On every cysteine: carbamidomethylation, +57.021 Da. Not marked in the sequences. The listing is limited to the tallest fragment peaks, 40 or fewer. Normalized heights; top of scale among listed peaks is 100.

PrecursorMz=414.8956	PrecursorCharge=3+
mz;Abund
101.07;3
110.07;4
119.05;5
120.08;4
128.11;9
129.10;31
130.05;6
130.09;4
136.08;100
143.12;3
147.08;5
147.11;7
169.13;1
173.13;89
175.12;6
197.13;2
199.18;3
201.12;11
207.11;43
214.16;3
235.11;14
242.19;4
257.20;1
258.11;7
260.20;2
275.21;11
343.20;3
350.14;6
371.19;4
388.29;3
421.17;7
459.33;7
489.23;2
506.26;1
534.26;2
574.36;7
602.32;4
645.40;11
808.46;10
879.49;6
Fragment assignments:
- 147.11: y1 +K
- 275.21: y2 +K
- 388.29: y3 +L
- 459.33: y4 +A
- 574.36: y5 +D
- 645.40: y6 +A
- 808.46: y7 +Y
- 879.49: y8 +A
- 201.12: b2 +SI
- 129.10: y1-18
- 130.09: y1-17
- 257.20: y2-18
- 173.13: a2
- 207.11: internal-YA-28
- 235.11: internal-YA
- 242.19: internal-LK
- 258.11: internal-ADA
- 350.14: internal-YAD
- 371.19: internal-ADAL
- 421.17: internal-AYAD
- 136.08: Imm-Y
Top candidate: SIYAYADALKK, 0.99
Modified residues: none
Chemical formula: C58H91N13O17
Explained intensity: 85%
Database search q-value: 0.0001
Organism: Neurospora crassa

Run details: This one is from Neurospora crassa. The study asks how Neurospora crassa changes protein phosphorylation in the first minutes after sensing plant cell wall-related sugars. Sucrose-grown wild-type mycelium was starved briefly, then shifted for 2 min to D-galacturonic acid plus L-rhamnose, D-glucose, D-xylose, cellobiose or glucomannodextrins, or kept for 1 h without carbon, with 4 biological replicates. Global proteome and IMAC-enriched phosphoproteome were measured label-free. Sample conditions: strain: FGSC 2489; genotype: wild type; medium: Vogel's salts, pre-grown on 2% sucrose; treatment: D-xylose; dose: 2 mM; time: 2 minute. enzyme=trypsin. The instrument was Q Exactive.